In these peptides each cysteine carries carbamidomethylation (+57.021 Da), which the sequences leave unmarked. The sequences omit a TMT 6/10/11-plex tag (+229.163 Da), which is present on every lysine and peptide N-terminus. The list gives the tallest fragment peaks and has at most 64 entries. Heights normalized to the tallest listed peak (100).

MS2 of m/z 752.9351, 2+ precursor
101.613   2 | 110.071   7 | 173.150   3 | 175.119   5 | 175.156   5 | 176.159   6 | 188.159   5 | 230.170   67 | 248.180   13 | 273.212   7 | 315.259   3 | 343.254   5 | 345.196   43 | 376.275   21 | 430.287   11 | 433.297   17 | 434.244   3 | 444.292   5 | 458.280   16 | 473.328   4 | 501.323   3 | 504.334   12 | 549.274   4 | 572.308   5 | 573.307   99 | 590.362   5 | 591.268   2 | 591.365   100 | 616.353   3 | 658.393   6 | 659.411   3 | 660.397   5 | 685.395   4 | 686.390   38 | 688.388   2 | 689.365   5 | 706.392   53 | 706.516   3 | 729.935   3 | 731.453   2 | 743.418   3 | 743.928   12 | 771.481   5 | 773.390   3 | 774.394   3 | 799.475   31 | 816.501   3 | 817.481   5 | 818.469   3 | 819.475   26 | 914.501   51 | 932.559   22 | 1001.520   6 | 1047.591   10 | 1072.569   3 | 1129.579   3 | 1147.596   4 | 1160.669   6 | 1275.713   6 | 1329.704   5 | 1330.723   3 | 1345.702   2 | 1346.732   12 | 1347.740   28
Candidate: DLDLLDQSK - 65% or DLLDLDQSK - 5%
Observed mass: 1503.856 Da
Peak labels (best match):
230.17: tag ion
345.20: b1+
376.28: y1+
430.29: a2+
458.28: b2+
573.31: b3+
591.37: y3+
658.39: a4+
686.39: b4+
689.37: y4-NH3+
706.39: y4+
743.93: precursor-H2O++
771.48: a5+
799.48: b5+
819.48: y5+
914.50: b6+
932.56: y6+
1047.59: y7+
1160.67: y8+

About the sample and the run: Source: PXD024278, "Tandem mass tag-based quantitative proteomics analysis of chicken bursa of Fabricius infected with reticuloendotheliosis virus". Sample: Gallus gallus. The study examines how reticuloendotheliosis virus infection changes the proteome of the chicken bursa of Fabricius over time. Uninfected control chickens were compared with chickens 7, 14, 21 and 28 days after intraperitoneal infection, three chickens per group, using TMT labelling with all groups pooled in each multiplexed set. Sample details: strain: specific-pathogen-free chicken; material: bursa of Fabricius; fraction: 5. Digestion: trypsin. Peptides were fragmented with HCD and the spectra were recorded on Q Exactive Plus.